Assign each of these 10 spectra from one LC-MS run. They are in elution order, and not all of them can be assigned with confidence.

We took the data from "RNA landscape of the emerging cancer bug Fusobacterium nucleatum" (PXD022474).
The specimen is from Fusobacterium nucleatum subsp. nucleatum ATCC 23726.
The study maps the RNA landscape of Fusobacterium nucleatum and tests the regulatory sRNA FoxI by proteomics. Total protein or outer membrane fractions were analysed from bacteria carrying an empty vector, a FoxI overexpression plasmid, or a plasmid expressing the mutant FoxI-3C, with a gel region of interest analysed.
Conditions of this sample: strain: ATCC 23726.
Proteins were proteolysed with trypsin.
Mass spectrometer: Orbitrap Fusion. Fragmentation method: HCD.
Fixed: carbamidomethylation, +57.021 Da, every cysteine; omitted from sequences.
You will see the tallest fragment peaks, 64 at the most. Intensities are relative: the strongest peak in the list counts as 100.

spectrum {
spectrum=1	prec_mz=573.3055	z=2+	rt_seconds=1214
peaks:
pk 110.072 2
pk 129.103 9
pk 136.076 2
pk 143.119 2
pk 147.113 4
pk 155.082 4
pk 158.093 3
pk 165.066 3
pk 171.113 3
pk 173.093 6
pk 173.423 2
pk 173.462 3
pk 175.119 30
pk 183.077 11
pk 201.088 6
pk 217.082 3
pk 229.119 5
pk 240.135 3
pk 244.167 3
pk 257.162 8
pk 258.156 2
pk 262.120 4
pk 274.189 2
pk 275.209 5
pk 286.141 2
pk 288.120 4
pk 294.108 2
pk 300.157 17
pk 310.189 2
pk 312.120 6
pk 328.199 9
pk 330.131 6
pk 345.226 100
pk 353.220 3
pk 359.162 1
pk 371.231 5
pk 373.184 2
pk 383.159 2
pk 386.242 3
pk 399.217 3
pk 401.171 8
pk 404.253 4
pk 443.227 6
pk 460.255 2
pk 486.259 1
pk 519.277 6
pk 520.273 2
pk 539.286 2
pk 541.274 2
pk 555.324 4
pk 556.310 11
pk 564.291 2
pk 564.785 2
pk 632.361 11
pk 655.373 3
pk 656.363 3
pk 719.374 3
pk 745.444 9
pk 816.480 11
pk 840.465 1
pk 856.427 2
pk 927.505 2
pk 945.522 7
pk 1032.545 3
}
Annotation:
m/z 147.113: y(1)
m/z 275.209: y(2)
m/z 404.253: y(3)
m/z 519.277: y(4)
m/z 632.361: y(5)
m/z 745.444: y(6)
m/z 816.480: y(7)
m/z 945.522: y(8)
m/z 1032.545: y(9)
m/z 201.088: b(2)
m/z 330.131: b(3)
m/z 401.171: b(4)
m/z 129.103: y(1)-H2O
m/z 386.242: y(3)-H2O
m/z 927.505: y(8)-H2O
m/z 183.077: b(2)-H2O
m/z 312.120: b(3)-H2O
m/z 383.159: b(4)-H2O
m/z 173.093: a(2)
m/z 564.291: precursor-H2O^2
m/z 564.785: precursor-NH3^2
m/z 288.120: internal SEA
m/z 486.259: internal IDEK
Proposed sequence: [Acetyl]-ASEAIIDEKK [fairly confident]

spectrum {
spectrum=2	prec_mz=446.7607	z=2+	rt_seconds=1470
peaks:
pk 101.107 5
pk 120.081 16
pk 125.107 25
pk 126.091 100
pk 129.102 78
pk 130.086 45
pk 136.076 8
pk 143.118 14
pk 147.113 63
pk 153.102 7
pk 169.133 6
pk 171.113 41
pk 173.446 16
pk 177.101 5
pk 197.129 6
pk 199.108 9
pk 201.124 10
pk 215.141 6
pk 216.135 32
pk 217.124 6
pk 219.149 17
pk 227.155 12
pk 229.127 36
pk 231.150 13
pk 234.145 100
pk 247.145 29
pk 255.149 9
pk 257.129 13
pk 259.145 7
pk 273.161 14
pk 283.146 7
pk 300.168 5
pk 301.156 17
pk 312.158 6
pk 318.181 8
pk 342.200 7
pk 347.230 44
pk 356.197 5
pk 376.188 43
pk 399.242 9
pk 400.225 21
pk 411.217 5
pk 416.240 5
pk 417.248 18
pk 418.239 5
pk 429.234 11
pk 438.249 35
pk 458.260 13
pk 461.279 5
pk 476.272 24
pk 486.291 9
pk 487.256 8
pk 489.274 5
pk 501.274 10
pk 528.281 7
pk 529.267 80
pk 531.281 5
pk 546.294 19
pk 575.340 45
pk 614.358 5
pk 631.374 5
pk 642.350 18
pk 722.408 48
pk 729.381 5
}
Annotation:
m/z 147.113: y(1)
m/z 234.145: y(2)
m/z 347.230: y(3)
m/z 476.272: y(4)
m/z 575.340: y(5)
m/z 722.408: y(6)
m/z 171.113: b(1)
m/z 318.181: b(2)
m/z 417.248: b(3)
m/z 546.294: b(4)
m/z 129.102: y(1)-H2O
m/z 130.086: y(1)-NH3
m/z 216.135: y(2)-H2O
m/z 458.260: y(4)-H2O
m/z 300.168: b(2)-H2O
m/z 301.156: b(2)-NH3
m/z 399.242: b(3)-H2O
m/z 400.225: b(3)-NH3
m/z 528.281: b(4)-H2O
m/z 529.267: b(4)-NH3
m/z 642.350: b(5)-NH3
m/z 729.381: b(6)-NH3
m/z 143.118: a(1)
m/z 438.249: precursor-NH3^2
m/z 201.124: internal IS
m/z 219.149: internal FV-CO
m/z 247.145: internal FV
m/z 342.200: internal VEI
m/z 376.188: internal FVE
m/z 429.234: internal VEIS
m/z 489.274: internal FVEI
m/z 101.107: Imm-K
m/z 120.081: Imm-F
Proposed sequence: [Acetyl]-KFVEISK [fairly confident]

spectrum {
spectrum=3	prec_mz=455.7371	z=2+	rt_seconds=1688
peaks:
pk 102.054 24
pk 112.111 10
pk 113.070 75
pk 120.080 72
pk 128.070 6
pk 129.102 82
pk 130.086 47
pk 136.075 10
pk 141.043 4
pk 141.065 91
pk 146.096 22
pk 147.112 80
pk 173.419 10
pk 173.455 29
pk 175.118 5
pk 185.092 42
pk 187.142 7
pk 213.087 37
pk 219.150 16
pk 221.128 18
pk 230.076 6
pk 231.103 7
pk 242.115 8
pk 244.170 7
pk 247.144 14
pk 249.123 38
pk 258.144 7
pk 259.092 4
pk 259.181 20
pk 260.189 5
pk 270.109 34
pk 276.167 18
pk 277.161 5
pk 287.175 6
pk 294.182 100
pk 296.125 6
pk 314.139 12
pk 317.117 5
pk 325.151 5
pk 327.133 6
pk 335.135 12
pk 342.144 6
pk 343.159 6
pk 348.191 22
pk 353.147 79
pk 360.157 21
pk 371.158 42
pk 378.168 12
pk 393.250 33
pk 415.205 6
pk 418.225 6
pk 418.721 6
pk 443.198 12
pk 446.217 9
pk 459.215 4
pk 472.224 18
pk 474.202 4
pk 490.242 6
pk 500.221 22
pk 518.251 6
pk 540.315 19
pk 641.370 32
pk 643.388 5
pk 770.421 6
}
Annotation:
m/z 147.112: y(1)
m/z 294.182: y(2)
m/z 393.250: y(3)
m/z 540.315: y(4)
m/z 641.370: y(5)
m/z 770.421: y(6)
m/z 141.065: b(2)
m/z 270.109: b(3)
m/z 371.158: b(4)
m/z 129.102: y(1)-H2O
m/z 130.086: y(1)-NH3
m/z 353.147: b(4)-H2O
m/z 500.221: b(5)-H2O
m/z 113.070: a(2)
m/z 242.115: a(3)
m/z 343.159: a(4)
m/z 219.150: internal FV-CO
m/z 221.128: internal TF-CO
m/z 247.144: internal FV
m/z 249.123: internal TF
m/z 348.191: internal TFV
m/z 360.157: internal ETF-H2O
m/z 378.168: internal ETF
m/z 102.054: Imm-E
m/z 120.080: Imm-F
Proposed sequence: [Delta:H(2)C(2)]-GGETFVFK [fairly confident]

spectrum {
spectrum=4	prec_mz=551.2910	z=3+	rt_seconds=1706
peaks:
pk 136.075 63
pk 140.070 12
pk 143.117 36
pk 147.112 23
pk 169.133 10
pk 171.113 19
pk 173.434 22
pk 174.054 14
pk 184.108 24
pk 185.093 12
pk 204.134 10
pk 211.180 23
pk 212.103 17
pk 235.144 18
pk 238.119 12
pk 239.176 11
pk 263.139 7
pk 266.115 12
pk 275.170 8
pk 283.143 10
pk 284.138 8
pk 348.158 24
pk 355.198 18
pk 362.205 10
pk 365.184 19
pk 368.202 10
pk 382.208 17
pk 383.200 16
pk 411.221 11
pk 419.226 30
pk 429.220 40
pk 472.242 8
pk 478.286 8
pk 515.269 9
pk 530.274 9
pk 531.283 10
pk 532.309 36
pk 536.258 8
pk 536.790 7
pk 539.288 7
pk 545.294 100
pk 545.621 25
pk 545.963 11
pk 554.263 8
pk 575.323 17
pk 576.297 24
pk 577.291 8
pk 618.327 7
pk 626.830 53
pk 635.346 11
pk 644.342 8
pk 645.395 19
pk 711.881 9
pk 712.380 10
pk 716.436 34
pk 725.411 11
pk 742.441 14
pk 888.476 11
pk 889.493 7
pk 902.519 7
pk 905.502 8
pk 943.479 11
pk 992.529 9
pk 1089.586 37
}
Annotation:
m/z 147.112: y(1)
m/z 365.184: y(2)
m/z 575.323: y(4)
m/z 992.529: y(7)
m/z 1089.586: y(8)
m/z 545.294: y(8)^2
m/z 626.830: y(9)^2
m/z 711.881: y(11)^2
m/z 539.288: b(9)^2
m/z 644.342: b(11)^2
m/z 348.158: y(2)-NH3
m/z 536.790: y(8)-NH3^2
m/z 212.103: b(2)-H2O
m/z 283.143: b(3)-H2O
m/z 382.208: b(4)-H2O
m/z 383.200: b(4)-NH3
m/z 530.274: b(9)-H2O^2
m/z 635.346: b(11)-H2O^2
m/z 545.621: precursor-NH3^3
m/z 143.117: internal AV-CO
m/z 171.113: internal AV
m/z 235.144: internal VY-CO
m/z 263.139: internal VY
m/z 368.202: internal PNR
m/z 725.411: internal PNRFPL
m/z 136.075: Imm-Y
m/z 712.380: y(11)^2+i
Proposed sequence: QTAVYPNRFPLW[Dioxidation]K [fairly confident]

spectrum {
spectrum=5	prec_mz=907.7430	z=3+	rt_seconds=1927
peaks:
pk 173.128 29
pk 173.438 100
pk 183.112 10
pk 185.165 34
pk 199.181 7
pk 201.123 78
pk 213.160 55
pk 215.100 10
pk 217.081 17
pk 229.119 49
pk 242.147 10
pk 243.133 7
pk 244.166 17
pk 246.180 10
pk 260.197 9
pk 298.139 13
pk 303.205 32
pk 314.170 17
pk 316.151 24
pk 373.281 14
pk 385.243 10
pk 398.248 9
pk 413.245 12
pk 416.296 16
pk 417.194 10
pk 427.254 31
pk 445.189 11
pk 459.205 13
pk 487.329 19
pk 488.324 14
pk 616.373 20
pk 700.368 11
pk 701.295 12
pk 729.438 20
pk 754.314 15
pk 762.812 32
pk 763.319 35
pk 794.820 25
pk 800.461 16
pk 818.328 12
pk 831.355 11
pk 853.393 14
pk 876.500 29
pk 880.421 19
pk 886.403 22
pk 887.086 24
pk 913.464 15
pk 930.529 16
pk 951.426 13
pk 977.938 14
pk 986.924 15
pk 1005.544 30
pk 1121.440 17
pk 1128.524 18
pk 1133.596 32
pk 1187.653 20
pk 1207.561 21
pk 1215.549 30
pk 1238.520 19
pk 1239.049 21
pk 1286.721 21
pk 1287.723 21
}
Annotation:
m/z 246.180: y(2)
m/z 303.205: y(3)
m/z 487.329: y(5)
m/z 244.166: y(5)^2
m/z 616.373: y(6)
m/z 729.438: y(7)
m/z 1005.544: y(9)
m/z 880.421: y(15)^2
m/z 229.119: b(2)
m/z 316.151: b(3)
m/z 445.189: b(4)
m/z 794.820: b(13)^2
m/z 1238.520: b(21)^2
m/z 298.139: b(3)-H2O
m/z 201.123: a(2)
m/z 314.170: internal LEA
m/z 427.254: internal LEAL
Proposed sequence: VESELQEM[Oxidation]DEESKQEFLEALGVK with a potassium ion in place of a proton (+37.956 Da) (unlocalised) [fairly confident]

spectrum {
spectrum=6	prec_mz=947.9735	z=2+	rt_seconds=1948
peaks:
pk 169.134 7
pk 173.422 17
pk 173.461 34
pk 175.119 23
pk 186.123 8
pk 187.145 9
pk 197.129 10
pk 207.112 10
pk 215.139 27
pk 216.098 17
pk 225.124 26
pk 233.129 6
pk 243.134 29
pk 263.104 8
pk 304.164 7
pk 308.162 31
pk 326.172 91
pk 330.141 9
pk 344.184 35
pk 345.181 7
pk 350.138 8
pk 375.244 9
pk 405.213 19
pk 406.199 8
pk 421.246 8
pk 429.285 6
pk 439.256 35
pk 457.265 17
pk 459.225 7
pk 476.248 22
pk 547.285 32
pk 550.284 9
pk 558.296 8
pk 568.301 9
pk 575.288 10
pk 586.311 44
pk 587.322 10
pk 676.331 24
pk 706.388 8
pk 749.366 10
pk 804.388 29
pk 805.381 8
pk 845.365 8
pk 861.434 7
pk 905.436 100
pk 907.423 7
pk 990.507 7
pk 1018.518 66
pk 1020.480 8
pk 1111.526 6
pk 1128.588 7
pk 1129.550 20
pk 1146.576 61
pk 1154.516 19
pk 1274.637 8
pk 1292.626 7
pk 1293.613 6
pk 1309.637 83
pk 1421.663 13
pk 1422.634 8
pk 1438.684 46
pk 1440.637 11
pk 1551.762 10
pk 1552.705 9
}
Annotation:
m/z 175.119: y(1)
m/z 304.164: y(2)
m/z 405.213: y(3)
m/z 476.248: y(4)
m/z 547.285: y(5)
m/z 676.331: y(6)
m/z 804.388: y(7)
m/z 905.436: y(8)
m/z 1018.518: y(9)
m/z 1146.576: y(10)
m/z 1309.637: y(11)
m/z 1438.684: y(12)
m/z 1551.762: y(13)
m/z 243.134: b(2)
m/z 344.184: b(3)
m/z 457.265: b(4)
m/z 586.311: b(5)
m/z 749.366: b(6)
m/z 990.507: b(8)
m/z 459.225: y(4)-NH3
m/z 1129.550: y(10)-NH3
m/z 1292.626: y(11)-NH3
m/z 1421.663: y(12)-NH3
m/z 861.434: y(15)-H2O^2
m/z 225.124: b(2)-H2O
m/z 326.172: b(3)-H2O
m/z 439.256: b(4)-H2O
m/z 568.301: b(5)-H2O
m/z 215.139: a(2)
m/z 406.199: internal LEY
Proposed sequence: [Acetyl]-LSTLEYQITQEAATER [fairly confident]

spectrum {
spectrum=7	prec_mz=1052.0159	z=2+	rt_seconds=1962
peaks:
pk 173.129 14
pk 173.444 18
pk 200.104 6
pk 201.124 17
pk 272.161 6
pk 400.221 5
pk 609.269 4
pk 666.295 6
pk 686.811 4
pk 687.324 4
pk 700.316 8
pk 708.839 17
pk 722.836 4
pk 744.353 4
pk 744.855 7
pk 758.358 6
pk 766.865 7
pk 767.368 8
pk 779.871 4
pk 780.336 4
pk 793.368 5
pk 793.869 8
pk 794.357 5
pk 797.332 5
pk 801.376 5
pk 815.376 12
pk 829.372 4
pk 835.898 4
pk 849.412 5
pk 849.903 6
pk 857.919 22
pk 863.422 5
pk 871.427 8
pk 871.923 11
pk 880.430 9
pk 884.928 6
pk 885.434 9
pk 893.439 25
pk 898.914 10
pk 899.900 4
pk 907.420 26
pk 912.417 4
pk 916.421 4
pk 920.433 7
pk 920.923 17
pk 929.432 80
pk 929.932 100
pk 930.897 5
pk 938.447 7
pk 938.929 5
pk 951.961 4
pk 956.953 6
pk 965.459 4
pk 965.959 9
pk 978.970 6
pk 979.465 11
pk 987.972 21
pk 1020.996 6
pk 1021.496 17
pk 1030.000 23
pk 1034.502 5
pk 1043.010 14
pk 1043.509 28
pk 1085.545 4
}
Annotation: no ion series assigned
Proposed sequence: no peptide assigned

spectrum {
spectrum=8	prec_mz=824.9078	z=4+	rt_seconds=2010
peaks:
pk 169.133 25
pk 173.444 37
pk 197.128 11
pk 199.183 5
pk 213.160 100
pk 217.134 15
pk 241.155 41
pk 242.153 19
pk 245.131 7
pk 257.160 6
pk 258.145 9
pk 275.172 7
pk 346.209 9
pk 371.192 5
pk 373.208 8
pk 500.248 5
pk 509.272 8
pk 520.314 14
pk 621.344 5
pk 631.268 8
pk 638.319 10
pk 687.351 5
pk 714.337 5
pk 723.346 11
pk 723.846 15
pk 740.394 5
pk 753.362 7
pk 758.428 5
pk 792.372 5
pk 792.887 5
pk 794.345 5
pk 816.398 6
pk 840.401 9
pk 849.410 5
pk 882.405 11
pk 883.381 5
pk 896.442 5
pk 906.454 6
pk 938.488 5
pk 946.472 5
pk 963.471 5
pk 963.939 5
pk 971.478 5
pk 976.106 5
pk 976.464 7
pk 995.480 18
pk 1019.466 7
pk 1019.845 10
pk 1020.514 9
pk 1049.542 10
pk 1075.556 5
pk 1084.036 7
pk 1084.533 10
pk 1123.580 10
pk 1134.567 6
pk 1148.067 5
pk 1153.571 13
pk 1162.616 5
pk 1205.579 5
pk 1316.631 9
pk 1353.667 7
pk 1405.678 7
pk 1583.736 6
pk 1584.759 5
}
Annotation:
m/z 275.172: y(2)
m/z 346.209: y(3)
m/z 509.272: y(4)
m/z 638.319: y(5)
m/z 995.480: y(8)
m/z 1123.580: y(9)
m/z 1353.667: y(11)
m/z 1583.736: y(13)
m/z 792.372: y(13)^2
m/z 963.471: y(16)^2
m/z 1084.036: y(19)^2
m/z 1148.067: y(20)^2
m/z 1205.579: y(21)^2
m/z 241.155: b(2)
m/z 740.394: b(6)
m/z 257.160: y(2)-H2O
m/z 258.145: y(2)-NH3
m/z 840.401: y(14)-NH3^2
m/z 723.346: b(6)-NH3
m/z 213.160: a(2)
m/z 242.153: internal IQ
m/z 371.192: internal IQE
m/z 1084.533: y(19)^2+i
Proposed sequence: [Delta:H(2)C(2)]-TIIQEEFDKGALDNLTETEKLEDEYAQK [leaning]

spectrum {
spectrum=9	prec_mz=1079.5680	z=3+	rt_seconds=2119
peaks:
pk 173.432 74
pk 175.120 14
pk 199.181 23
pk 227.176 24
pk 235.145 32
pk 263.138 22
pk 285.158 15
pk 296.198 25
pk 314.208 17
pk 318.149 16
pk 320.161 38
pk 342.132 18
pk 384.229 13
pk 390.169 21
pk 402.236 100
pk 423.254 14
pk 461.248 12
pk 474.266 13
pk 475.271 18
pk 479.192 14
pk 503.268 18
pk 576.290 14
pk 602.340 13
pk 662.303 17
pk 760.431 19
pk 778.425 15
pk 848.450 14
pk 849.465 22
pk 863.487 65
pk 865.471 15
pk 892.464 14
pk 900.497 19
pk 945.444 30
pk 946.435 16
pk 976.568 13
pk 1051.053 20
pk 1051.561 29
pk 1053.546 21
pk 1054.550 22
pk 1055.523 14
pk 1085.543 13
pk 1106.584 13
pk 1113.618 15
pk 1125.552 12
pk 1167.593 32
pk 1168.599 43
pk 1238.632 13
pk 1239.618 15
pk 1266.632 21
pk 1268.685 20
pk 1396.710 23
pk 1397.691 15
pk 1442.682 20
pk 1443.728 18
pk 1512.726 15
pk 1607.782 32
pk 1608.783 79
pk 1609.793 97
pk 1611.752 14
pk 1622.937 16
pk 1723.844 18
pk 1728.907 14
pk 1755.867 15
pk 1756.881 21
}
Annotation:
m/z 423.254: y(3)
m/z 863.487: y(7)
m/z 976.568: y(8)
m/z 1113.618: y(9)
m/z 1622.937: y(13)
m/z 1051.053: y(17)^2
m/z 227.176: b(2)
m/z 314.208: b(3)
m/z 1106.584: y(18)-NH3^2
m/z 296.198: b(3)-H2O
m/z 199.181: a(2)
m/z 1051.561: y(17)^2+i
Proposed sequence: LLSVM[Oxidation]GINYQPEDHPWILHIPETLYLK picked at isotope +1 [fairly confident]

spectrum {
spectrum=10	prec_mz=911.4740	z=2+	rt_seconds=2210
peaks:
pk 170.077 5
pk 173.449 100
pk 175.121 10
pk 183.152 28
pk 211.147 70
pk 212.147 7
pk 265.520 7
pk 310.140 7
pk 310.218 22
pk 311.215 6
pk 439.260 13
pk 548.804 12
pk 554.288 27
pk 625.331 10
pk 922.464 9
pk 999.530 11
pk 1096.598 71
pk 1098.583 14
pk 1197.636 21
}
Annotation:
m/z 175.121: y(1)
m/z 999.530: y(8)
m/z 1096.598: y(9)
m/z 548.804: y(9)^2
m/z 1197.636: y(10)
m/z 211.147: b(2)
m/z 310.218: b(3)
m/z 439.260: b(4)
m/z 554.288: b(5)
m/z 625.331: b(6)
m/z 183.152: a(2)
Proposed sequence: [Delta:H(2)C(2)]-LAVEDATPPAWLELDR [fairly confident]